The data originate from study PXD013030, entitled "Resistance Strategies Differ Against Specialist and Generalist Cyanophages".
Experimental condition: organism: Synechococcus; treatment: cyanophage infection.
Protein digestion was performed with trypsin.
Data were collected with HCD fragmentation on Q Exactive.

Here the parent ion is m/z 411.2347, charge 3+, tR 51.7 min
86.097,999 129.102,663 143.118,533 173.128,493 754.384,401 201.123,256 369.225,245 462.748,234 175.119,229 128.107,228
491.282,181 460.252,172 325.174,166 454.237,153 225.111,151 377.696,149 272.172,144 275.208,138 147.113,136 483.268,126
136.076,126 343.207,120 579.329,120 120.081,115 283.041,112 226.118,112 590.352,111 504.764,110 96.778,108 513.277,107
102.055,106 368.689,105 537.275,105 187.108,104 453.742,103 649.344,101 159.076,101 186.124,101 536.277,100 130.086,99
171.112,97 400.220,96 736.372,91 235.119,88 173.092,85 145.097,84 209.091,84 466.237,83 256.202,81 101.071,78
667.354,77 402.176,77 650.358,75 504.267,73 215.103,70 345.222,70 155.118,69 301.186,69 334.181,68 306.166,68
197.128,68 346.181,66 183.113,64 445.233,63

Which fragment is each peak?
L/I immonium at 86.097, E immonium at 102.055, y1-H2O at 129.102, y1-NH3 at 130.086, y1 at 147.113, b2 at 186.124, y3-NH3^2 at 187.108, y2 at 275.208, b4 at 400.220, y4 at 491.282, y10-NH3^2 at 579.329, y5 at 590.352

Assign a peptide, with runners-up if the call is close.
GKDVIEVTDKK, 0.99

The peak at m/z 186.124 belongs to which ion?
What appears at m/z 186.124 is b2, namely the first 2 residues (GK), charge 1+.

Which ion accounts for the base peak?
It is L/I immonium at m/z 86.097: the immonium ion of leucine or isoleucine.

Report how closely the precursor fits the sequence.
m/z calculated: 411.2346. Resulting error: +0.2 ppm.

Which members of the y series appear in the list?
y1, y2, y4 and y5.